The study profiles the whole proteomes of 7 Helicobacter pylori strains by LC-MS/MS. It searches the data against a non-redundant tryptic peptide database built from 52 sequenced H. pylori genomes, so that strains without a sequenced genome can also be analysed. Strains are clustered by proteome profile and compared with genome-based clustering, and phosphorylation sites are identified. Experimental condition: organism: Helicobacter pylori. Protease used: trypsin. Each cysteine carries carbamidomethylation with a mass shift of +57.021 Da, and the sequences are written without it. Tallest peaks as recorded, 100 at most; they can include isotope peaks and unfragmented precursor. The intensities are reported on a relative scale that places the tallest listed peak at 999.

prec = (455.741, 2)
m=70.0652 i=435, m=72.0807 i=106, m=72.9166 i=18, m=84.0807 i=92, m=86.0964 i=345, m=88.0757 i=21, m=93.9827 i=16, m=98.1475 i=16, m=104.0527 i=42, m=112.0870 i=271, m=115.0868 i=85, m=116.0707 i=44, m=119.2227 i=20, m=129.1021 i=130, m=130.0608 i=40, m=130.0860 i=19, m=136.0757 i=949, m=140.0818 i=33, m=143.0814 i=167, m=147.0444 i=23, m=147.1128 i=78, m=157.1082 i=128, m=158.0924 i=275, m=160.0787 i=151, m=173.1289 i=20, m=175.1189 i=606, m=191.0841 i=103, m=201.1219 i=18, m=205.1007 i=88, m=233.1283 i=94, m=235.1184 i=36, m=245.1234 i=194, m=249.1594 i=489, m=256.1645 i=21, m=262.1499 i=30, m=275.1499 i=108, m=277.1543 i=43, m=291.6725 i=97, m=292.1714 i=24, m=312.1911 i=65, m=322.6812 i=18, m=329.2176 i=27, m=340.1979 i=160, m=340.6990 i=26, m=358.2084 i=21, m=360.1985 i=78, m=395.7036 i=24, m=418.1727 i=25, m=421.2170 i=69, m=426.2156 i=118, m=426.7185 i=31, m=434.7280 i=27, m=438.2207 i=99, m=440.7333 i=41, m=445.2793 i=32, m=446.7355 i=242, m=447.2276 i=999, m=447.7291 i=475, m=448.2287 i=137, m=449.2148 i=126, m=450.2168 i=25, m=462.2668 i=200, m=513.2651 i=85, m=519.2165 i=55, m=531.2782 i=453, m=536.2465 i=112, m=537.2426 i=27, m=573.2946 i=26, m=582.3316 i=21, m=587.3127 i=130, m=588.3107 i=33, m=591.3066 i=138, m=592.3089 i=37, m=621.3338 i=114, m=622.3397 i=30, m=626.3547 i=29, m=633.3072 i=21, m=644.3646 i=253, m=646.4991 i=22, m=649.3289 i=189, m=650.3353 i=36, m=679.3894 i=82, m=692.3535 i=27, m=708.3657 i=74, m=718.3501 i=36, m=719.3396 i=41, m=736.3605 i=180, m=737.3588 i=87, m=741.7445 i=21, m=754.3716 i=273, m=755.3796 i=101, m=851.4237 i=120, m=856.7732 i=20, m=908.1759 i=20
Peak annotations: 86.0964 imm. L/I, 112.0870 imm. R-17, 136.0757 imm. Y, 157.1082 y1-18, 158.0924 y1-17, 173.1289 int SL-28, 175.1189 y1, 201.1219 int SL, 245.1234 y2-17, 262.1499 y2, 358.2084 y3-17, 421.2170 a3, 446.7355 parent-18^2+, 447.2276 parent-17^2+, 447.7291 parent-17^2+ isotope, 448.2287 parent-17^2+ 2nd isotope, 449.2148 b3, 450.2168 b3 isotope, 462.2668 y4, 519.2165 b4-17, 536.2465 b4, 573.2946 y5-18, 591.3066 y5, 592.3089 y5 isotope, 621.3338 a5, 622.3397 a5 isotope, 649.3289 b5, 650.3353 b5 isotope, 708.3657 a6, 718.3501 b6-18, 719.3396 b6-17, 736.3605 b6, 737.3588 b6 isotope, 754.3716 y6, 755.3796 y6 isotope
Possible identities:
1) RYESLSR [99%]
Mods: none
Monoisotopic mass: 909.4668 Da
Bonds covered: 6 of 6